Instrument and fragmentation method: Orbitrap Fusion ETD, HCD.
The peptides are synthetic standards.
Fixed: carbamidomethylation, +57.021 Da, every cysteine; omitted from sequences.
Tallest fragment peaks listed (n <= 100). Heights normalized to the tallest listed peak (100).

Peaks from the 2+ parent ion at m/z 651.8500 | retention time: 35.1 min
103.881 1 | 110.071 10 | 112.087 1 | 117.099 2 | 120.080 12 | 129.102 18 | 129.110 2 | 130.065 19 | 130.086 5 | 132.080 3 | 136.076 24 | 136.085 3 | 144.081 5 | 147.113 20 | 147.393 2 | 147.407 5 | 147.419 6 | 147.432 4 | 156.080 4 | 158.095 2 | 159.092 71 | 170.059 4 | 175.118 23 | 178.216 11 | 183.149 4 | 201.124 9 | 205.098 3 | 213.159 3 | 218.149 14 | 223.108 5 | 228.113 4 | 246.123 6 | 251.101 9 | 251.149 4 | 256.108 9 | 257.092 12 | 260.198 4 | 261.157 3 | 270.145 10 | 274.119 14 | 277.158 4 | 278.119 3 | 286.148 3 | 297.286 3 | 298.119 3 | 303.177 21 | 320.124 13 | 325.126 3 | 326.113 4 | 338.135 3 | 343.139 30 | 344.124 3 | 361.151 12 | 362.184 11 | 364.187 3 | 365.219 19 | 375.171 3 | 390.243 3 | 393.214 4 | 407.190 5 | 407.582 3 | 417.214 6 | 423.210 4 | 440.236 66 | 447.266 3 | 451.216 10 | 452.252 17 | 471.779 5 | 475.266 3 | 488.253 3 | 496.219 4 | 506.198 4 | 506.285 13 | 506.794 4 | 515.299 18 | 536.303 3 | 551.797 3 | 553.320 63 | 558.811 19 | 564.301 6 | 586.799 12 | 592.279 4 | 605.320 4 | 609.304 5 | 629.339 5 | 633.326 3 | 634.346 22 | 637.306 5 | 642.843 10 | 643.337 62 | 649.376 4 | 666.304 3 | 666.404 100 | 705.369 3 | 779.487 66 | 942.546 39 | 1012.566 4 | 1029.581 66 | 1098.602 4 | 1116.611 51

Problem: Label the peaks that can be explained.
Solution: imm H (110.071) | imm R-NH3 (112.087) | imm R (129.110) | imm Y (136.076) | imm W (159.092) | y1 (175.118) | internal SY-CO (223.108) | a2 (246.123) | internal SY (251.101) | internal IH (251.149) | b2-H2O (256.108) | b2 (274.119) | internal YL (277.158) | y2-NH3 (286.148) | y2 (303.177) | internal SSY-H2O (320.124) | internal SSY (338.135) | b3-H2O (343.139) | b3 (361.151) | internal SYL (364.187) | y6++ (390.243) | y3-NH3 (423.210) | y3 (440.236) | internal SSYL (451.216) | y7++ (471.779) | b4-H2O (506.198) | y8-H2O++ (506.285) | y8-H2O++ isotope (506.794) | y8++ (515.299) | y4 (553.320) | y9++ (558.811) | precursor-H2O++ (642.843) | precursor-NH3++ (643.337) | y5-NH3 (649.376) | y5 (666.404) | y6 (779.487) | y7 (942.546) | y8 (1029.581) | y9-H2O (1098.602) | y9 (1116.611)

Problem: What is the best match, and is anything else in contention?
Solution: WSSYLLIHQR
ID confidence: 0.99

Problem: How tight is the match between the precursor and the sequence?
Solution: The expected m/z is 651.8513, making the error -2.0 ppm.

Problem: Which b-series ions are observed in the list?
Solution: b2 and b3.